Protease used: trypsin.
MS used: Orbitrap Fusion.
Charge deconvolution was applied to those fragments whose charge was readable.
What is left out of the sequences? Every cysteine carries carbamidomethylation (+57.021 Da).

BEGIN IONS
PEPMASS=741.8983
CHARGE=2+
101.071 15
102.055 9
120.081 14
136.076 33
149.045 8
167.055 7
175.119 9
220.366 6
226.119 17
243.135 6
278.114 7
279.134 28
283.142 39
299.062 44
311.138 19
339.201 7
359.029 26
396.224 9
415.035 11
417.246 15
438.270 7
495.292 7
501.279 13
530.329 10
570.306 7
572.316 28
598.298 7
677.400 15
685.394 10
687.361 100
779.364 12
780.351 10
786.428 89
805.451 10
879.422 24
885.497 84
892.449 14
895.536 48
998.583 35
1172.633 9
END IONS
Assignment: MAGPQLVVPVMNAR (probable, 90%)
Theoretical neutral mass: 1481.7847 Da | Cleavages seen: 5 of 13 | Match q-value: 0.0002 | Measured neutral mass: 1481.782 Da | Order not shown by the fragments: M1-Q5, P9-A13
Annotation: 175.119 is y1, 687.361 is y6, 786.428 is y7, 885.497 is y8, 998.583 is y9, 598.298 is b6, 570.306 is a6, 226.119 is int. AGP, 283.142 is int. GPQ, 339.201 is int. PQL, 396.224 is int. GPQL, 438.270 is int. PQLV, 101.071 is Imm-Q